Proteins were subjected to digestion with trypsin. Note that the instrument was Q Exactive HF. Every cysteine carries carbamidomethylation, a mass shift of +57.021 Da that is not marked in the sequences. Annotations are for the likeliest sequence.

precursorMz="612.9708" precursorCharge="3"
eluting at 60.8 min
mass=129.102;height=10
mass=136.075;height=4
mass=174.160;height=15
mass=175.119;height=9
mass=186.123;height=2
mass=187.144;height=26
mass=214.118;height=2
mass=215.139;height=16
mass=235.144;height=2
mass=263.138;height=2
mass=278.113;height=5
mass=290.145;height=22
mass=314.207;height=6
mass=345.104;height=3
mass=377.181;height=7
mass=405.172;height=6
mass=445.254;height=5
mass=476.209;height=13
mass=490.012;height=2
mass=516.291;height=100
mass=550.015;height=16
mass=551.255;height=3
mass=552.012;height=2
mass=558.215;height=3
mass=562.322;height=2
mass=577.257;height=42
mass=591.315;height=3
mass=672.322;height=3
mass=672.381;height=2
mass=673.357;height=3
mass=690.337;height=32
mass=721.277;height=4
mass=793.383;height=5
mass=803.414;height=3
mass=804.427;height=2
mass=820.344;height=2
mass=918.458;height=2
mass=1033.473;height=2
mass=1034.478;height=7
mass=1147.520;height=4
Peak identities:
imm. Y 136.075
y1 175.119
internal NV-CO 186.123
a2 187.144
internal NV 214.118
b2 215.139
internal VY-CO 235.144
internal VY 263.138
internal YN 278.113
y2 290.145
b3 314.207
internal NDD 345.104
internal VYN 377.181
y3 405.172
y4 476.209
y5 577.257
b5 591.315
b6-NH3 673.357
y6 690.337
b7 804.427
y8 918.458
y9 1033.473
b9 1034.478
y10 1147.520
Putative peptide: TIVYNVNDDILTADDR [99%]
Mods: none
Error: +0.2 ppm
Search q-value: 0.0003
From protein: Glyceraldehyde-3-phosphate dehydrogenase (gap, A0A241RMA5)
Position in protein: 134-149